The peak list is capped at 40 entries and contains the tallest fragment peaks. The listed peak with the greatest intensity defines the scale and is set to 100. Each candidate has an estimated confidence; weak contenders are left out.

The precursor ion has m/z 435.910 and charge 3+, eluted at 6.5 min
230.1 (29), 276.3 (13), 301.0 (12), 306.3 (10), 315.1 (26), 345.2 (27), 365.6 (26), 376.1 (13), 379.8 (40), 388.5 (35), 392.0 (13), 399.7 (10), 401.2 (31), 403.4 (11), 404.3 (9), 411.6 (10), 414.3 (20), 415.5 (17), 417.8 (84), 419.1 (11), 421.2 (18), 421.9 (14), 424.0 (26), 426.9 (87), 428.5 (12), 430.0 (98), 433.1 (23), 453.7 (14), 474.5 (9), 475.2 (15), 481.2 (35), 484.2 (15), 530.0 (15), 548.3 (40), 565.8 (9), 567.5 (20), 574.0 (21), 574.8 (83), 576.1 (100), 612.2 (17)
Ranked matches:
  [TMT6plex]-DRQEDGK[TMT6plex] (confidence 99%)
Cleavages seen: 5 of 6
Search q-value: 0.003
Order not shown by the fragments: Q3-E4
Peak assignments:
230.1 29 ?
276.3 13 ?
301.0 12 ?
306.3 10 ?
315.1 26 ?
345.2 27 b1
365.6 26 ?
376.1 13 y1
379.8 40 b4++
388.5 35 ?
392.0 13 ?
399.7 10 ?
401.2 31 ?
403.4 11 y5++
404.3 9 ?
411.6 10 ?
414.3 20 ?
415.5 17 ?
417.8 84 ?
419.1 11 ?
421.2 18 ?
421.9 14 ?
424.0 26 ?
426.9 87 ?
428.5 12 ?
430.0 98 precursor-H2O+++
433.1 23 y2
453.7 14 ?
474.5 9 ?
475.2 15 ?
481.2 35 y6++
484.2 15 b2-NH3
530.0 15 ?
548.3 40 y3
565.8 9 ?
567.5 20 ?
574.0 21 ?
574.8 83 ?
576.1 100 ?
612.2 17 ?

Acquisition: The study's record names Homo sapiens and Mus musculus. The protease here was trypsin. Fragmentation mode: CID. The fragment scans are low resolution (about ±0.5 m/z).